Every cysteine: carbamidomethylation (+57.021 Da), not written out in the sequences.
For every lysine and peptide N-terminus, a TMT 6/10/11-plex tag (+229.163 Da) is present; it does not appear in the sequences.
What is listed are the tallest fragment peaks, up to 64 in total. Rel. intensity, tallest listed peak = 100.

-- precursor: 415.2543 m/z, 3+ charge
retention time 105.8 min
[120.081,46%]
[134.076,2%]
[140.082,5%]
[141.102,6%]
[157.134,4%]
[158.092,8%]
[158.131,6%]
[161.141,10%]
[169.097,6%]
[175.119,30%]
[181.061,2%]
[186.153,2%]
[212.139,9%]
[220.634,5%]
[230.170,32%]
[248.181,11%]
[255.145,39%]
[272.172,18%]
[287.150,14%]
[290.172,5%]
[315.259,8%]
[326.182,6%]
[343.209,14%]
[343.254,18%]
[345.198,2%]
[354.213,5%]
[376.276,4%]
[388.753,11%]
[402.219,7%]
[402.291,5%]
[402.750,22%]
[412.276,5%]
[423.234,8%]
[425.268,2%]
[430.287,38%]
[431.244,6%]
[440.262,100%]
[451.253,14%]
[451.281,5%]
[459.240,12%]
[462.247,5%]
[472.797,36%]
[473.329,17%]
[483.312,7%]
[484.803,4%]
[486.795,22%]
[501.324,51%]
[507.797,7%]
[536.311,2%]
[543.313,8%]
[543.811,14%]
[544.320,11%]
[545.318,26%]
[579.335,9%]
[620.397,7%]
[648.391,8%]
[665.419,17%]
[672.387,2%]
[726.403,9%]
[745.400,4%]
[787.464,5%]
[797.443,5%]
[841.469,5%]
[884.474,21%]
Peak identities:
y4 440.262
b3 501.324
imm(F) 120.081
y2-17 255.145
b2 430.287
cleaved tag 230.170
y1 175.119
b7^2 486.795
b5^2 402.750
y8-17 884.474
y2 272.172
b1 343.254
a3 473.329
y8^2 451.253
y3 343.209
y6-17 726.403
y5-17 579.335
a1 315.259
b4 648.391
y4-17 423.234
y1-17 158.092
a4 620.397
b3-18 483.312
y3-17 326.182
int PA 169.097
int PA-28 141.102
a2 402.291
int SAFR 462.247
y4^2 220.634
b2-18 412.276
y7-17 797.443
b5-17 787.464
y5-17^2 290.172
b6^2 451.281
What it could be:
1) LSAFRPAPR (0.99)
Modified residues: only the fixed ones | Matched intensity: 71% | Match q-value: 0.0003 | Protein's organism: Homo sapiens | Measured neutral mass: 1242.741 Da | Order not fixed by the main ion series: none

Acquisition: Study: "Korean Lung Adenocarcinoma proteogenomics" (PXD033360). This sample is of Homo sapiens origin. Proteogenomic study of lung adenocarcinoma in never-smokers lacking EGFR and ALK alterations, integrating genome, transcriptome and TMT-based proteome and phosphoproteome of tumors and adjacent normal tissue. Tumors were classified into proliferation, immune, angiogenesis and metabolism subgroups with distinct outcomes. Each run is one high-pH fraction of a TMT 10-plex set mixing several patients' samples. Conditions of this sample: material: lung tissue; clinical group: never-smoker lung adenocarcinoma without EGFR or ALK alteration; extract: tryptic peptides, high-pH reversed-phase fraction, global proteome; fraction: 20. Protease: trypsin. Run on Q Exactive, fragmented with HCD.